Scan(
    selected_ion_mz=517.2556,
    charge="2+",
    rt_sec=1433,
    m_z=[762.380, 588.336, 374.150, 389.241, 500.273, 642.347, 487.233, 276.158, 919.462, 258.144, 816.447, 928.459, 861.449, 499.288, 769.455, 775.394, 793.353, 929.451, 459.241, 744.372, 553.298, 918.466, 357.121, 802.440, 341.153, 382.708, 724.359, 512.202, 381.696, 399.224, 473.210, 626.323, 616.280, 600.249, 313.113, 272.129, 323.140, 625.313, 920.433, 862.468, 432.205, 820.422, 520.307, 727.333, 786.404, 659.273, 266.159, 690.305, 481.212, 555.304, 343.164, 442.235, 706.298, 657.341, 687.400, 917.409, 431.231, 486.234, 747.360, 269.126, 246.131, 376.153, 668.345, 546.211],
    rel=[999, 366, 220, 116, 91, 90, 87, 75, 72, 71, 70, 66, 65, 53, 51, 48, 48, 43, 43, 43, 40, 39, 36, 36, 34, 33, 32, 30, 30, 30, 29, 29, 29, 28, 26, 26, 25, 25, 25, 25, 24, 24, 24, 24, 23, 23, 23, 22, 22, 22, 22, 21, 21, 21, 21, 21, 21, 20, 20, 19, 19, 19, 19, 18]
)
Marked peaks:
| m/z | ion |
|---|---|
| 258.14 | y2-H2O+ |
| 272.13 | b3+ |
| 276.16 | y2+ |
| 374.15 | int(C(pam)AQ) |
| 381.70 | y6++ |
| 389.24 | y3+ |
| 431.23 | y7++ |
| 442.24 | int(AQIE) |
| 487.23 | int(C(pam)AQI) |
| 499.29 | y4-H2O+ |
| 500.27 | y4-NH3+ |
| 588.34 | y5+ |
| 744.37 | y6-H2O+ |
| 762.38 | y6+ |
| 861.45 | y7+ |
| 918.47 | y8+ |
Peptide call: DGVC(pam)AQIEK (prob. 99%)
Formula: C42H72N12O16S | Cleavages seen: 6 of 8 | From protein: CaM kinase-like vesicle-associated protein (CAMKV, Q8NCB2) | Location: 298-306

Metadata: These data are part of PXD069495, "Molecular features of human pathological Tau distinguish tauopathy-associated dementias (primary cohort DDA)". This sample is of Homo sapiens origin. The sample: material: cerebral cortex; clinical group: chronic traumatic encephalopathy; extract: sarkosyl-insoluble fraction. Digestion of the proteins employed trypsin. Analysis was carried out on timsTOF Pro.